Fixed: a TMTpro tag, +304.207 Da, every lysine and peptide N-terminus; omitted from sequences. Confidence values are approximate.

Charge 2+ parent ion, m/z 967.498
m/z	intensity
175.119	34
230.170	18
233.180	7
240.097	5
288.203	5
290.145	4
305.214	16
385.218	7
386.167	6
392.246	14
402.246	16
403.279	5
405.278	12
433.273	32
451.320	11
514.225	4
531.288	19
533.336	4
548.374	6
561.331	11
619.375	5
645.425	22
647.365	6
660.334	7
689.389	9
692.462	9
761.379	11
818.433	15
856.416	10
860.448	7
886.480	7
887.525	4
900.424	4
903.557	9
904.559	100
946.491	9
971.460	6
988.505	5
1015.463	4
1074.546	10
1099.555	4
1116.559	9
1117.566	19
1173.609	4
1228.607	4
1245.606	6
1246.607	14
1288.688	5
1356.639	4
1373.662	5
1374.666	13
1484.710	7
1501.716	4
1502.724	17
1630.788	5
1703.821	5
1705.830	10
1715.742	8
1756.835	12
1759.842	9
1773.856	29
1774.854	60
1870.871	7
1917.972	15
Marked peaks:
- 175.119: y1 +R
- 288.203: y2 +L
- 402.246: y3 +N
- 531.288: y4 +E
- 660.334: y5 +E
- 761.379: y6 +T
- 860.448: y7 +V
- 988.505: y8 +Q
- 1116.559: y9 +Q
- 1245.606: y10 +E
- 1373.662: y11 +Q
- 1501.716: y12 +Q
- 433.273: b1 +Q
- 561.331: b2 +Q
- 689.389: b3 +Q
- 818.433: b4 +E
- 946.491: b5 +Q
- 1074.546: b6 +Q
- 1173.609: b7 +V
- 385.218: y3-NH3
- 1356.639: y11-NH3
- 1484.710: y12-NH3
- 405.278: a1
- 533.336: a2
- 386.167: internal QQE
- 514.225: internal QQEQ
- 305.214: cleaved tag
Top hit: QQQEQQVTEENLR [confident, 99%]
Calculated monoisotopic mass: 1932.9826 Da; Intensity explained: 36%; Bonds covered: 12 of 12; From protein: Plasmalemma vesicle-associated protein (Plvap, Q91VC4); Protein positions: 206-218; Protein's organism: Mus musculus; Measured neutral mass: 1932.981 Da; Stretches of unproven order: none

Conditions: Material from Mus musculus was analysed. The sample: strain: C57BL/6J; genotype: wild type; mixed in run: ages 6, 15, 24 and 30 months. Proteolysis was carried out with trypsin. Mass spectrometer: Orbitrap Fusion Lumos.